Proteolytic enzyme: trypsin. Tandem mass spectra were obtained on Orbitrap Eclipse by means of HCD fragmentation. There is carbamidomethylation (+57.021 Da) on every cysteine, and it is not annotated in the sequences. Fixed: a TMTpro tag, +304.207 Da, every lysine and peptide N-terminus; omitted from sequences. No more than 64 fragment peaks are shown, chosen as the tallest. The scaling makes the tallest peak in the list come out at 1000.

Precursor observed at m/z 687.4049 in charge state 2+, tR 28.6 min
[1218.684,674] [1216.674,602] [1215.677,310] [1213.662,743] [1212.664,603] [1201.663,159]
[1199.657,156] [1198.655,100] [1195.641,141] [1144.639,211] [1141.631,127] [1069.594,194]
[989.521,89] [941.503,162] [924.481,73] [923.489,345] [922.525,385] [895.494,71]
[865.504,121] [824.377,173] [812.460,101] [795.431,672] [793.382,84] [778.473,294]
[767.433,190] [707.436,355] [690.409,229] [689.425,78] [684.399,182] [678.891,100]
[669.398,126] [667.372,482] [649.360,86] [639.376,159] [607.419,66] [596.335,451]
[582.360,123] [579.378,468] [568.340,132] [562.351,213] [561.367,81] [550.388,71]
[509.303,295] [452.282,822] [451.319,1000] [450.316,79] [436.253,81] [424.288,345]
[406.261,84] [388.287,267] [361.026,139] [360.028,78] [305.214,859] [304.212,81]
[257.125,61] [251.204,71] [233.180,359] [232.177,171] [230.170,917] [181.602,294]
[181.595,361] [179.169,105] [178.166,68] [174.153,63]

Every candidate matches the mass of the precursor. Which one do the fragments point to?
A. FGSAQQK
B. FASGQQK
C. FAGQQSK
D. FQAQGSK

Answer A: FGSAQQK. b and y ion matches: 12 for A, 8 for B, 4 for C and 4 for D.

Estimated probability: 99%
Peaks accounted for: 257.125: internal-QQ, 305.214: intact tag, 424.288: a1, 451.319: y1, 452.282: b1, 509.303: b2, 561.367: y2-H2O, 562.351: y2-NH3, 568.340: a3, 579.378: y2, 596.335: b3, 639.376: a4, 649.360: b4-H2O, 667.372: b4, 678.891: p-NH3²⁺, 689.425: y3-H2O, 690.409: y3-NH3, 707.436: y3, 767.433: a5, 778.473: y4, 795.431: b5, 865.504: y5, 895.494: a6, 922.525: y6, 923.489: b6